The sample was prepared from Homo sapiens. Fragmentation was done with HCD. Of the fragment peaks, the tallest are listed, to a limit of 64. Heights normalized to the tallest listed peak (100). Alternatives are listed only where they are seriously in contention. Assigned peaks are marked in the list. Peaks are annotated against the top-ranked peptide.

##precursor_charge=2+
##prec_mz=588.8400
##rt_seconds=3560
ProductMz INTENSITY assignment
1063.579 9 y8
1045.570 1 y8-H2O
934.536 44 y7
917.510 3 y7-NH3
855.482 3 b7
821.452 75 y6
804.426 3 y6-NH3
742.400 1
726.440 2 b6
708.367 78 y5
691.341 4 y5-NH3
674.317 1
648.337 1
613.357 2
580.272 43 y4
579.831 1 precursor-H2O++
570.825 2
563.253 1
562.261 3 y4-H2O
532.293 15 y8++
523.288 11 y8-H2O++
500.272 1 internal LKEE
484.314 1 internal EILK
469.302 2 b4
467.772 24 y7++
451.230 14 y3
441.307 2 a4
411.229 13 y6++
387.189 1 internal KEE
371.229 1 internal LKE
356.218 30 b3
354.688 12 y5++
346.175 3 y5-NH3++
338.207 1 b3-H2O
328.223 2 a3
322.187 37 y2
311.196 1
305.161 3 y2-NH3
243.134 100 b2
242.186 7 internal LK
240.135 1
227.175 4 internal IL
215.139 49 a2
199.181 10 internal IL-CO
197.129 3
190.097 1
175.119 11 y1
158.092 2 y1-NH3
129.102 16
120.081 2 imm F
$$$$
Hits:
* LEILKEEFR | 90%
Modifications: none | Theoretical neutral mass: 1175.6550 Da | Error: +8.9 ppm | Cleavages seen: 8 of 8 | Protein match: 2-Hydroxyacid oxidase 1 (HAO1, Q9UJM8) | Residues: 333-341 | Taxon: Homo sapiens | Precursor neutral mass: 1175.665 Da | Order not fixed by the main ion series: none